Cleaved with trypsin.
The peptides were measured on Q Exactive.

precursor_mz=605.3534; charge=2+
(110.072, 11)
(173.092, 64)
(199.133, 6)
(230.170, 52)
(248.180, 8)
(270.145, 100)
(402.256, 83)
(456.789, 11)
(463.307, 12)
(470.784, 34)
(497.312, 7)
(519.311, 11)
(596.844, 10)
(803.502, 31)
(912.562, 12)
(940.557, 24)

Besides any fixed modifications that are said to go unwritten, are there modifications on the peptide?
Yes, the peptide is modified: a TMT 6/10/11-plex tag on the N-terminus and a TMT 6/10/11-plex tag on K1.

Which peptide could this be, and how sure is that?
1) [TMT6plex]-K[TMT6plex]TDHPPG, probability 0.90

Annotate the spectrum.
173.09 y2 +PG; 270.15 y3 +P; 803.50 b3 +[TMT6plex]-K[TMT6plex]TD; 940.56 b4 +H; 470.78 b4²⁺; 519.31 b5²⁺ +P; 912.56 a4; 596.84 prec-NH3²⁺; 110.07 immonium H; 230.17 cleaved tag

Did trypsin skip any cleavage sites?
1 in total, after K1.